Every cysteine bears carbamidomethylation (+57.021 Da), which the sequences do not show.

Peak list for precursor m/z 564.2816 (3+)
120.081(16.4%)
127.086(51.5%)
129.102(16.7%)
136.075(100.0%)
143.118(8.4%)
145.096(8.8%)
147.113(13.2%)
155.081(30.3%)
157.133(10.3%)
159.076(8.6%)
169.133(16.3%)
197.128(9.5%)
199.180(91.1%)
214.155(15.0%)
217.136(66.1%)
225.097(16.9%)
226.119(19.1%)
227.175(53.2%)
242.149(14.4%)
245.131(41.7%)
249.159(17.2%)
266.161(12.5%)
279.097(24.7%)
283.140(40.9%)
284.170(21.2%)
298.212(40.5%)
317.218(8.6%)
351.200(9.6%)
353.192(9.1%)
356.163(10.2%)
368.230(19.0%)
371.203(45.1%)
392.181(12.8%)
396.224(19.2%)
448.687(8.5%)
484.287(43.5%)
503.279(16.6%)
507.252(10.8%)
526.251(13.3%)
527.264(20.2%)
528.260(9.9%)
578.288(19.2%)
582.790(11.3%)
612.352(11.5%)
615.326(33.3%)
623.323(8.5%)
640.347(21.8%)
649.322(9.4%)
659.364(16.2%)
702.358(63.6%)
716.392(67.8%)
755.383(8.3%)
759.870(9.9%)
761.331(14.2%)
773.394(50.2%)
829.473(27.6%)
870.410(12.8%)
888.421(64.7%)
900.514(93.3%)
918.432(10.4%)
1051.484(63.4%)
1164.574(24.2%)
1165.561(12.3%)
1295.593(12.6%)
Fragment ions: 127.09 -> a2, 129.10 -> y1-H2O, 136.08 -> imm(Y), 147.11 -> y1, 155.08 -> b2, 159.08 -> internal AS, 214.16 -> internal QI-CO, 217.14 -> internal IM-CO, 225.10 -> internal SH, 226.12 -> internal PQ, 242.15 -> internal QI, 245.13 -> internal IM, 266.16 -> y2-H2O, 279.10 -> internal YD, 283.14 -> b3, 284.17 -> y2, 353.19 -> y3-H2O, 368.23 -> a4, 371.20 -> y3, 392.18 -> internal LYD, 396.22 -> b4, 484.29 -> y4, 526.25 -> y9++, 527.26 -> b5, 582.79 -> y10++, 612.35 -> a6, 615.33 -> y5, 623.32 -> b6-NH3, 640.35 -> b6, 702.36 -> y6, 755.38 -> y7-H2O, 759.87 -> y13-H2O++, 773.39 -> y7, 870.41 -> y8-H2O, 888.42 -> y8, 918.43 -> b8, 1051.48 -> y9, 1164.57 -> y10
Leading candidate: GPQIMLYDASMISHK (confidence 99%)
Mods: none
Calculated monoisotopic mass: 1689.8218 Da
Error: +0.7 ppm
Cleavages seen: 13 of 14
Residues whose order the peaks leave open: G1-P2
Another precursor seems to contribute: IIALGGVGEIGK, 2+, precursor 563.85. Ions: 227.18 -> b2, 298.21 -> b3, 317.22 -> y3, 503.28 -> y5, 716.39 -> y8, 829.47 -> y9, 900.51 -> y10

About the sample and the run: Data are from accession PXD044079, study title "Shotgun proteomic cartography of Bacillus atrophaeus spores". The sample was obtained from Bacillus atrophaeus ATCC 9372. Sample conditions: strain: ATCC 9372; material: spores; extract: SDS-PAGE single band, trypsin digest. Protease: trypsin. Instrument used: Q Exactive HF.